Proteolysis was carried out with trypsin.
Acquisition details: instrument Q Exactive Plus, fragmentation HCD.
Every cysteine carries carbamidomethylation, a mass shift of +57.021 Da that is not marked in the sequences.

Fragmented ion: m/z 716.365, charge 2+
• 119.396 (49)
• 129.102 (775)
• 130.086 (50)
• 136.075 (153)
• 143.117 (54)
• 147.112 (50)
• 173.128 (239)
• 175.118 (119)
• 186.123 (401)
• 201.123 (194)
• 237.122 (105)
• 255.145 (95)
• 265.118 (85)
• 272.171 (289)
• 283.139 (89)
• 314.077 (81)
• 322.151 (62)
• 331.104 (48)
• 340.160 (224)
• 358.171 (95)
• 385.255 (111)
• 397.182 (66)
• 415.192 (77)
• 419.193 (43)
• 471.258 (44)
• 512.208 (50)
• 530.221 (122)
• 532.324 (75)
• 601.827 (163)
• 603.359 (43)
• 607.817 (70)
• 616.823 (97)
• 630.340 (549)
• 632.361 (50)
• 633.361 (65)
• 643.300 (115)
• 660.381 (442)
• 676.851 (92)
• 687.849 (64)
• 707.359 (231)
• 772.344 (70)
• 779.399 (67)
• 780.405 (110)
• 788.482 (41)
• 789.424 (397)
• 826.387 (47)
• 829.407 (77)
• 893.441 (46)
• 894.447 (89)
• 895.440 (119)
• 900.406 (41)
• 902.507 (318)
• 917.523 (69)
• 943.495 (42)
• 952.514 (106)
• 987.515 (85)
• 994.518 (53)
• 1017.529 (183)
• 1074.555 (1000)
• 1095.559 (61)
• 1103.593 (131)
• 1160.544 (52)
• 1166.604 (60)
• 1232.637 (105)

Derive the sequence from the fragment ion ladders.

Neutral mass 1430.715 Da (precursor m/z 716.365, 2+).

Here is the y series, read from the C-terminus and starting from water plus a proton (19.018):
y1 175.118: +156.100 = R
y2 272.171: +97.053 = P
y3 385.255: +113.084 = L/I
y4 532.324: +147.069 = F
y5 603.359: +71.035 = A
y6 660.381: +57.022 = G
y7 789.424: +129.043 = E
y8 902.507: +113.083 = L/I
y9 1017.529: +115.022 = D
y10 1074.555: +57.026 = G
Gap between the last y ion and the whole peptide (MH+): 357.17 = an unresolved gap

b series read N-terminus first; origin at a proton (1.007):
b(n) 358.171: +357.164 = an unresolved gap
b(n) 415.192: +57.021 = G
b(n) 530.221: +115.029 = D
b(n) 643.300: +113.079 = L/I
b(n) 772.344: +129.044 = E
b(n) 900.406: +128.062 = perhaps Q, or A + G (order unknown)

From these steps alone: <gap 357.164>GDLEGAFLPR. L is written for L/I.

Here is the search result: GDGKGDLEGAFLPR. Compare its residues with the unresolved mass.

357.164 Da is GDGK, whose residues add up to 357.165.
Peptide mass: 1430.715 Da (calculated).

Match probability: 0.99
Peaks accounted for:
175.118	y1
186.123	internal GK
255.145	y2-NH3
272.171	y2
340.160	b4-H2O
358.171	b4
385.255	y3
397.182	b5-H2O
415.192	b5
512.208	b6-H2O
530.221	b6
532.324	y4
601.827	y11++
603.359	y5
630.340	y12++
643.300	b7
660.381	y6
687.849	y13++
707.359	p-H2O++
772.344	b8
789.424	y7
900.406	b10
902.507	y8
1017.529	y9
1074.555	y10